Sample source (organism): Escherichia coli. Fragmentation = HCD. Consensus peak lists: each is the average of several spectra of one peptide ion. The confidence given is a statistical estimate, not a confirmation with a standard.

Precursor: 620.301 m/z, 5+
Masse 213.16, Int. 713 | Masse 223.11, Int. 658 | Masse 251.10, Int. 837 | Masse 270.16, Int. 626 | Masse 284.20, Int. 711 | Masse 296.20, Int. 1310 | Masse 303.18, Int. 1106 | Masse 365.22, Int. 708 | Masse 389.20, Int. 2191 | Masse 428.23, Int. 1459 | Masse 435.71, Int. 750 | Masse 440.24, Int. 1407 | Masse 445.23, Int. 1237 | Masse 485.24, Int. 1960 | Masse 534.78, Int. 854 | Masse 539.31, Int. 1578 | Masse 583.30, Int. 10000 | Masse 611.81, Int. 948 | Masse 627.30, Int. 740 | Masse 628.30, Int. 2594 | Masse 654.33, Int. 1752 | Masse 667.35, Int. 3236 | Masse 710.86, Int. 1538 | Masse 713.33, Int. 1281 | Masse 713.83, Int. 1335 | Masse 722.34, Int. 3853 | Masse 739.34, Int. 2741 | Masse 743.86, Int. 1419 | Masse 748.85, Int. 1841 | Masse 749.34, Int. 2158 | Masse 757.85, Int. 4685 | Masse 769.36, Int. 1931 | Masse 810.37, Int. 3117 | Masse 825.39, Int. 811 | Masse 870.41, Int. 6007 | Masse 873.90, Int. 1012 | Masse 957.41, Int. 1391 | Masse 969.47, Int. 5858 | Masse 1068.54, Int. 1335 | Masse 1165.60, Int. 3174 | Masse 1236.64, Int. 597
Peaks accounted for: internal YS-CO (223.11) | internal YS (251.10) | y4++ (270.16) | internal PVV (296.20) | y2 (303.18) | internal PAPV (365.22) | y10+++ (389.20) | b4 (428.23) | y7++ (435.71) | y3 (440.24) | y12+++ (445.23) | y8++ (485.24) | y9++ (534.78) | y4 (539.31) | y10++ (583.30) | internal PVVTDD (627.30) | b13++ (628.30) | y5 (654.33) | y12++ (667.35) | y13++ (710.86) | b15-H2O++ (713.33) | b15-NH3++ (713.83) | b15++ (722.34) | b16-H2O++ (748.85) | b16-NH3++ (749.34) | b16++ (757.85) | y6 (769.36) | y7 (870.41) | b18-H2O++ (873.90) | y8 (969.47) | y9 (1068.54) | y10 (1165.60) | y11 (1236.64)
Best match: RVGDKDTGPNTGGMGAYSPAPVVTDDVHQR - 99%
Formula: C129H205N41O46S
Calculated monoisotopic mass: 3096.4683 Da
Bond coverage: 16 of 29
From protein: Phosphoribosylamine--glycine ligase (purD, P15640)
Taxon: Escherichia coli